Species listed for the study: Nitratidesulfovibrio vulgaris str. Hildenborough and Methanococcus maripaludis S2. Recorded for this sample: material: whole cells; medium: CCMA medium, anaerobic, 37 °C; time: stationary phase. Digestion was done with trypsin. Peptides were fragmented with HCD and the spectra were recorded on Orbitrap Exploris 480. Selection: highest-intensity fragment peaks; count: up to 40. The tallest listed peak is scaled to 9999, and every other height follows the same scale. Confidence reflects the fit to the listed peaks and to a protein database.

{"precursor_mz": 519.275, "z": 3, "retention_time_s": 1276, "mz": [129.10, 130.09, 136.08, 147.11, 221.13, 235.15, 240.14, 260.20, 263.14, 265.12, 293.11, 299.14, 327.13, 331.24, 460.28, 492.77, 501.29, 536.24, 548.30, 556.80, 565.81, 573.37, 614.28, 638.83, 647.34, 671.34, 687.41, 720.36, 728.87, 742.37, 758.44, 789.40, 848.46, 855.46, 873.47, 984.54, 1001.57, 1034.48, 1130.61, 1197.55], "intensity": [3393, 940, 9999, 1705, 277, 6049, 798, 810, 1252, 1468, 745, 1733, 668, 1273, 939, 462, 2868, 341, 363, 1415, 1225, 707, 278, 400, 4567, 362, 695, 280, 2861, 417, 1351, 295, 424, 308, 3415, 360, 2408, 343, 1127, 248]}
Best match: VYYEKDANLEALK, probability 0.99
Mods: none; Formula: C71H110N16O23; Theoretical neutral mass: 1554.7930 Da; Intensity explained: 94%; Bonds covered: 12 of 12; Taxon: Nitratidesulfovibrio vulgaris
Assigned peaks: y1-H2O at 129.10, y1-NH3 at 130.09, imm. Y at 136.08, y1 at 147.11, a2 at 235.15, y2 at 260.20, b2 at 263.14, YE-CO internal at 265.12, YE internal at 293.11, YY-CO internal at 299.14, YY internal at 327.13, y3 at 331.24, y4 at 460.28, y9-NH3++ at 492.77, y9++ at 501.29, YEKD internal at 536.24, y10-H2O++ at 556.80, y10++ at 565.81, y5 at 573.37, y11-NH3++ at 638.83, y11++ at 647.34, y6 at 687.41, y12-NH3++ at 720.36, y12++ at 728.87, y7 at 758.44, y8-H2O at 855.46, y8 at 873.47, y9-NH3 at 984.54, y9 at 1001.57, y10 at 1130.61